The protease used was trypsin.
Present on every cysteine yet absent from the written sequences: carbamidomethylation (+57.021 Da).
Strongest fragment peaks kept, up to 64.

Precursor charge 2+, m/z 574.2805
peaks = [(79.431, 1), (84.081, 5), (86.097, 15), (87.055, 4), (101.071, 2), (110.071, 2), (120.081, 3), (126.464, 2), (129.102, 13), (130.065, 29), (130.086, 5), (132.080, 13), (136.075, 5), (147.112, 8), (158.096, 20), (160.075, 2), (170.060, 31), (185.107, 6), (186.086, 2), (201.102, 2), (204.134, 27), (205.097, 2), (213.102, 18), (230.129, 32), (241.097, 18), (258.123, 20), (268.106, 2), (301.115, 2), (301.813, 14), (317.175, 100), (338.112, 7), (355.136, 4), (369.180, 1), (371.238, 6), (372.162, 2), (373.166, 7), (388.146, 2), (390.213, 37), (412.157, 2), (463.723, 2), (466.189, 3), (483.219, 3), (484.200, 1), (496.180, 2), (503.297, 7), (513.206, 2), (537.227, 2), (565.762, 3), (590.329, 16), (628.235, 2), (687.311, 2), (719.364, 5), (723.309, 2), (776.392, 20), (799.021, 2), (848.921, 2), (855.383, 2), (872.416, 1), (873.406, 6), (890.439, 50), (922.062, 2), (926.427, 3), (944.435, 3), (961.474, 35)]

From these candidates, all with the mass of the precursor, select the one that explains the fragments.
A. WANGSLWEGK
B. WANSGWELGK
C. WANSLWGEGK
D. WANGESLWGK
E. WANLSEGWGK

Answer: D (WANGESLWGK). Count of matched b and y ions: 9 for A, 8 for B, 8 for C, 11 for D and 9 for E.

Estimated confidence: 0.99
Interpreted peaks: immonium K-NH3 at 84.081; immonium L/I at 86.097; immonium N at 87.055; y1-H2O at 129.102; y1-NH3 at 130.086; y1 at 147.112; int(AN) at 186.086; y2 at 204.134; a2 at 230.129; b2 at 258.123; int(NGE) at 301.115; b3-NH3 at 355.136; b3 at 372.162; int(NGES) at 388.146; y3 at 390.213; b4-NH3 at 412.157; y4 at 503.297; prec-NH3++ at 565.762; y5 at 590.329; b6-NH3 at 628.235; y6 at 719.364; y7 at 776.392; y8-H2O at 872.416; y8-NH3 at 873.406; y8 at 890.439; y9 at 961.474